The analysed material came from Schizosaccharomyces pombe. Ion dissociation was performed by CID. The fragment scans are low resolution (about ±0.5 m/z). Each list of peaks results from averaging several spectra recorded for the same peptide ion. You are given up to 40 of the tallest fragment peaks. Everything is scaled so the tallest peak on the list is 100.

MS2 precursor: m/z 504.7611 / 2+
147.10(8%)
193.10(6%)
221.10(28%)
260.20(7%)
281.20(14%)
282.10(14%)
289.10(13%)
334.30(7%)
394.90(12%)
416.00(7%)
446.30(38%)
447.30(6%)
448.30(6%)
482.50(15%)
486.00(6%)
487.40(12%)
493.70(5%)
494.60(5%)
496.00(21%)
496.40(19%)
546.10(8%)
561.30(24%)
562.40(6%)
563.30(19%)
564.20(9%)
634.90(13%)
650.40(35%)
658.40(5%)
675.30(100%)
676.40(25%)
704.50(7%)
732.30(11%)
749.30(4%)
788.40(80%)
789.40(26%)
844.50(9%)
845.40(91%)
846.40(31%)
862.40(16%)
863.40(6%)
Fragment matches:
  147.10 y1 +K
  260.20 y2 +I
  446.30 y3 +W
  561.30 y4 +D
  281.20 y4^2
  675.30 y5 +N
  788.40 y6 +L
  394.90 y6^2
  845.40 y7 +G
  221.10 b2 +YG
  334.30 b3 +L
  563.30 b5 +ND
  749.30 b6 +W
  862.40 b7 +I
  658.40 y5-NH3
  546.10 b5-NH3
  732.30 b6-NH3
  193.10 a2
  496.00 precursor-H2O^2
  447.30 y3 M+1
  562.40 y4 M+1
  564.20 b5 M+1
  676.40 y5 M+1
  789.40 y6 M+1
  846.40 y7 M+1
  863.40 b7 M+1
Match: YGLNDWIK
Posterior probability: 99%
Other possibilities: none found
Molecular formula: C48H69N11O13 | From protein: Protein PBDC1 homolog (SPBC3E7.07c, O59727) | Position in protein: 138-145 | Taxon: Schizosaccharomyces pombe | Order taken from the database: none